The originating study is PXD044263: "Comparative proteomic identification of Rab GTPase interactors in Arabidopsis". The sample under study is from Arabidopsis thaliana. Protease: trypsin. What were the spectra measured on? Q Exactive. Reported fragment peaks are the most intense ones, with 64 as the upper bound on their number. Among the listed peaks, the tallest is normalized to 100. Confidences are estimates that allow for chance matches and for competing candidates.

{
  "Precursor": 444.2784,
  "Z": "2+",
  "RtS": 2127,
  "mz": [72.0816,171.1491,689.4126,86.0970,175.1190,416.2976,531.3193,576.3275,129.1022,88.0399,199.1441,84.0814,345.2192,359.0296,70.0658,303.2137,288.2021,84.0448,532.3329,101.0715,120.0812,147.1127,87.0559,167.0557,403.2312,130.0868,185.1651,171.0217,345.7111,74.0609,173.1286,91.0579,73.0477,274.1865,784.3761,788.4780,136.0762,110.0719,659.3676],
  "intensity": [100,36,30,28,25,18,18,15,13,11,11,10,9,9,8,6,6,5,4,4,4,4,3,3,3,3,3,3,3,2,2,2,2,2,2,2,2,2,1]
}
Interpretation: VVLC[Carbamidomethyl]LKR
Posterior probability: 0.99
Formula: C39H74N12O9S; Theoretical neutral mass: 886.5422 Da; Explained intensity: 68%; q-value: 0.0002; Neutral mass: 886.542 Da; Order taken from the database: none
Interpreted peaks: imm V at 72.0816; imm K-17 at 84.0814; imm L/I at 86.0970; a2 at 171.1491; y1 at 175.1190; b2 at 199.1441; y2 at 303.2137; y3 at 416.2976; y4 at 576.3275; y5 at 689.4126; y6 at 788.4780